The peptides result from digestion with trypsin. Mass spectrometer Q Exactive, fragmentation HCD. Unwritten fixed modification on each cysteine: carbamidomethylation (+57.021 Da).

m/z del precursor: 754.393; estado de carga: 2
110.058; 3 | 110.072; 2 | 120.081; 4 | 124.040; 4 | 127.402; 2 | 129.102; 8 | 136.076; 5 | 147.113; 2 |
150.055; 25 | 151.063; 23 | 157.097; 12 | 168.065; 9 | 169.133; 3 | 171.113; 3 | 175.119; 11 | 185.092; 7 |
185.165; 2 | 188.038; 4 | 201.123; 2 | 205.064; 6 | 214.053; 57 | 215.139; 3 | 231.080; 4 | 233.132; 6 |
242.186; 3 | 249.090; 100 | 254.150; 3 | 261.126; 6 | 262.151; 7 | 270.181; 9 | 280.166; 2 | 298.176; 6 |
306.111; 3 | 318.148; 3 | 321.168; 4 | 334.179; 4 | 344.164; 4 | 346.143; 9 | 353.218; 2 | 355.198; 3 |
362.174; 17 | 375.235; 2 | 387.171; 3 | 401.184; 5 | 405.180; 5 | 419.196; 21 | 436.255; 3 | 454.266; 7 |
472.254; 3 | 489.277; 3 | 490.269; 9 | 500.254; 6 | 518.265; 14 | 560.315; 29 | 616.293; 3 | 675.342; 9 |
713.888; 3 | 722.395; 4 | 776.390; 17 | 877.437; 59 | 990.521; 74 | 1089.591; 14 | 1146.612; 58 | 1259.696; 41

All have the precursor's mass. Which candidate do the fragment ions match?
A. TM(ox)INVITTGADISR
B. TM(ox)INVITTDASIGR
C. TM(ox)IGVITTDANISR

Answer: C
The matched b and y ions number 8 for A, 5 for B and 16 for C.

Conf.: high, 99%
Fragment annotation: internal-GV-CO at 129.102, internal-GV at 157.097, internal-IG at 171.113, y_1 at 175.119, b_2-CH4SO at 185.092, internal-IS at 201.123, internal-IT at 215.139, b_2-H2O at 231.080, internal-M(ox)I-CO at 233.132, b_2 at 249.090, internal-M(ox)I at 261.126, y_2 at 262.151, internal-IGV at 270.181, b_3-CH4SO at 298.176, internal-M(ox)IG at 318.148, a_3 at 334.179, b_3-H2O at 344.164, b_4-CH4SO at 355.198, b_3 at 362.174, y_3 at 375.235, b_4-H2O at 401.184, b_4 at 419.196, b_5-CH4SO at 454.266, y_4-NH3 at 472.254, y_4 at 489.277, a_5 at 490.269, b_5-H2O at 500.254, b_5 at 518.265, y_5 at 560.315, y_6 at 675.342, precursor-CH4SO++ at 722.395, y_7 at 776.390, y_8 at 877.437, y_9 at 990.521, y_10 at 1089.591, y_11 at 1146.612, y_12 at 1259.696